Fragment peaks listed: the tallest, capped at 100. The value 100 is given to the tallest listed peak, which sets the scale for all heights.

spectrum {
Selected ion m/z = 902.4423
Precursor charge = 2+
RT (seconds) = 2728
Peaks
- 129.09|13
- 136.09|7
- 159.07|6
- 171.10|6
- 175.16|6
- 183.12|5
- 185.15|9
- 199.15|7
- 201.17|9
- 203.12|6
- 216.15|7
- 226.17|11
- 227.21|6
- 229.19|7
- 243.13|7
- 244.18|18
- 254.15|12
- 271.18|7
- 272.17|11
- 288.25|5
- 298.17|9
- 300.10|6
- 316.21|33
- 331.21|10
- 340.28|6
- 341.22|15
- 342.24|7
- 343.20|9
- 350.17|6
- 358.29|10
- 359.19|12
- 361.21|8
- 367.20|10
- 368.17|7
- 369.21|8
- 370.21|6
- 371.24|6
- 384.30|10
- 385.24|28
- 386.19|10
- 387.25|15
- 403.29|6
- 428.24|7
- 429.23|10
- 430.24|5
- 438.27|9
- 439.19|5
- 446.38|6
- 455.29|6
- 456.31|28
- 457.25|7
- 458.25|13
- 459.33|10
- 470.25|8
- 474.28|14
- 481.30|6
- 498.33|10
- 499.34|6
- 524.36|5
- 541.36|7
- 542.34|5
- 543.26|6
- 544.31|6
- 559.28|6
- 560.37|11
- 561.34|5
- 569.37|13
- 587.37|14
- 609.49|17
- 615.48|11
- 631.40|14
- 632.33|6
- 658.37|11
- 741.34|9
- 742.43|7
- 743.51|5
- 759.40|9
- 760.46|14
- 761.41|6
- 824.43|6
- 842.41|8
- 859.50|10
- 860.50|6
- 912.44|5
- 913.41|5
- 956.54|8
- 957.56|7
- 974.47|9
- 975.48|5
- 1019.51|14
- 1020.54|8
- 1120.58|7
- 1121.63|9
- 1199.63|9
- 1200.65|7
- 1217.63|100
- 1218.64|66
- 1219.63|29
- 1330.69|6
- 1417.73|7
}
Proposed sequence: SDIASLPTC(cam)VEATTNPK
Assignment confidence: very strong
Modifications: carbamidomethylation on C9 | Formula: C75H126N20O29S | Precursor error: -1.1 ppm | Cleavages seen: 14 of 16 | From protein: Cytosol aminopeptidase domain-containing protein (A0A913X1F1)
Peak identities: 244.18 -> y2; 358.29 -> y3; 459.33 -> y4; 560.37 -> y5; 631.40 -> y6; 760.46 -> y7; 859.50 -> y8; 1019.51 -> y9; 1120.58 -> y10; 1217.63 -> y11; 609.49 -> y11^2; 1330.69 -> y12; 1417.73 -> y13; 203.12 -> b2; 316.21 -> b3; 387.25 -> b4; 474.28 -> b5; 587.37 -> b6; 129.09 -> y1-H2O; 226.17 -> y2-H2O; 340.28 -> y3-H2O; 341.22 -> y3-NH3; 543.26 -> y5-NH3; 1199.63 -> y11-H2O; 185.15 -> b2-H2O; 298.17 -> b3-H2O; 369.21 -> b4-H2O; 456.31 -> b5-H2O; 569.37 -> b6-H2O; 175.16 -> a2; 288.25 -> a3; 359.19 -> a4; 446.38 -> a5; 559.28 -> a6; 561.34 -> y5+i; 632.33 -> y6+i; 761.41 -> y7+i; 860.50 -> y8+i; 1020.54 -> y9+i; 1218.64 -> y11+i

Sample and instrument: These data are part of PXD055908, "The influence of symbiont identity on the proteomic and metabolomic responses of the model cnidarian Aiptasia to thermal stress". The origin of the sample is Exaiptasia diaphana. Digestion of the proteins employed trypsin. The instrument in this experiment was Orbitrap Fusion Lumos; ions were fragmented by HCD. Expect fragment mass errors of up to 0.5 m/z.